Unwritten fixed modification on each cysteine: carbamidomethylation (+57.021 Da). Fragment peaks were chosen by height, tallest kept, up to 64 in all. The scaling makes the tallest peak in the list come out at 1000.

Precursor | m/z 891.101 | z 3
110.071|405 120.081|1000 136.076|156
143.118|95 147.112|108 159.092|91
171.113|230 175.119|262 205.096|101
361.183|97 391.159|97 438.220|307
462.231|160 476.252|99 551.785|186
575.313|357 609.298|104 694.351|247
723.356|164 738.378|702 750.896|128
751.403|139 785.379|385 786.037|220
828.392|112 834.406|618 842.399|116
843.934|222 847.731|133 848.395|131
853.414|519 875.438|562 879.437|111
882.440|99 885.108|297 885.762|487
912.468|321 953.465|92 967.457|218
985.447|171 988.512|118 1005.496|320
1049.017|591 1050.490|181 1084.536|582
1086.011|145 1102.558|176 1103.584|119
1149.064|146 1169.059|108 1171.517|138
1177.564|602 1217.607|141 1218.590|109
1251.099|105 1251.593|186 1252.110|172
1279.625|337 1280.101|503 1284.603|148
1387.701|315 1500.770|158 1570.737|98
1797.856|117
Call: IGFGEASGEHWLGLDNLHYLTGER 0.99
PTMs: none
Calculated mass: 2670.2827 Da
Intensity explained: 80%
Residues the ladder does not order: G8-E9, G13-L14, G22-E23
Labelled peaks:
- y1, 175.119
- y3, 361.183
- y4, 462.231
- y5, 575.313
- y6, 738.378
- y7, 875.438
- y7^2+, 438.220
- y8, 988.512
- y9, 1102.558
- y9^2+, 551.785
- y10, 1217.607
- y10^2+, 609.298
- y12, 1387.701
- y12^2+, 694.351
- y13, 1500.770
- y13^2+, 750.896
- y14^2+, 843.934
- y15^2+, 912.468
- y17^2+, 1005.496
- y18^2+, 1049.017
- y19^2+, 1084.536
- y20^2+, 1149.064
- y21^2+, 1177.564
- y22^2+, 1251.099
- y22^3+, 834.406
- y23^2+, 1279.625
- y23^3+, 853.414
- b2, 171.113
- b9, 848.395
- b10, 985.447
- b11, 1171.517
- b12, 1284.603
- b15^2+, 785.379
- b16^2+, 842.399
- b18^2+, 967.457
- y21-17^2+, 1169.059
- a2, 143.118
- parent-18^3+, 885.108
- GF internal, 205.096
- GFGE internal, 391.159
- imm. H, 110.071
- imm. F, 120.081
- imm. Y, 136.076
- imm. W, 159.092
- y13^2+ M+1, 751.403
- y22^2+ M+1, 1251.593

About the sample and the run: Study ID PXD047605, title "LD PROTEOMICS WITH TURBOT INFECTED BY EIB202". Organism of origin: Scophthalmus maximus. Conditions of this sample: material: liver lipid droplets; time: 48 hours post-injection; treatment: PBS injection (control). Proteins were proteolysed with trypsin. The instrument in this experiment was Q Exactive HF; ions were fragmented by HCD.